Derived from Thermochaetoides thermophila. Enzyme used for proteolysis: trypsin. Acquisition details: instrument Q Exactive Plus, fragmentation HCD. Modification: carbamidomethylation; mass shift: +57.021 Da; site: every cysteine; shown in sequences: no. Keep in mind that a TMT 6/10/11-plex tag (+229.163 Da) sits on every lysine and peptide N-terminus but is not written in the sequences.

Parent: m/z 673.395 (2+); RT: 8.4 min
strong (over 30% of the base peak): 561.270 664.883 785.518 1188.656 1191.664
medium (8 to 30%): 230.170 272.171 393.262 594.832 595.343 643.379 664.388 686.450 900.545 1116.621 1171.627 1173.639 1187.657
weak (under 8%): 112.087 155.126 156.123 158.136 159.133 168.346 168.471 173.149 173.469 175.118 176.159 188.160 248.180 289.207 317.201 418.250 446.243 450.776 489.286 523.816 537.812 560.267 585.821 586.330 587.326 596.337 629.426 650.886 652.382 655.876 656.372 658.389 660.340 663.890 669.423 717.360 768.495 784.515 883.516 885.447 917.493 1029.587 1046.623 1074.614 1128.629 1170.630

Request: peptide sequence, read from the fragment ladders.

Charge 2+ and m/z 673.395 put the neutral mass of the precursor at 1344.775 Da.

In the y series, reading runs from the C-terminus and begins at water plus a proton (19.018):
y1 175.118: +156.100 = R
y2 272.171: +97.053 = P
y3 629.426: +357.255 = K(+229.16)
y4 686.450: +57.024 = G
y5 785.518: +99.068 = V
y6 900.545: +115.027 = D
y7 1029.587: +129.042 = E
Remainder from the last y ion to MH+: 316.20 = S with the terminal +229.16

The b series goes from the N-terminus, and its starting value is a proton (1.007):
b1 317.201: +316.194 = S with the terminal +229.16
b2 446.243: +129.042 = E
b3 561.270: +115.027 = D
b4 660.340: +99.070 = V
b5 717.360: +57.020 = G
b6 1074.614: +357.254 = K(+229.16)
Last b -> MH+ - H2O (whole peptide): 253.16 = possibly P + R

Calculated mass 1344.777 Da; matched peptide SEDVGKPR.

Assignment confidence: 99%
Interpreted peaks: 112.087: imm(R-NH3); 175.118: y1; 230.170: intact tag; 272.171: y2; 289.207: a1; 317.201: b1; 393.262: y5++; 418.250: a2; 446.243: b2; 450.776: y6++; 537.812: b6++; 561.270: b3; 629.426: y3; 660.340: b4; 664.388: prec-H2O++; 664.883: prec-NH3++; 669.423: y4-NH3; 686.450: y4; 717.360: b5; 768.495: y5-NH3; 785.518: y5; 883.516: y6-NH3; 900.545: y6; 1029.587: y7; 1046.623: a6; 1074.614: b6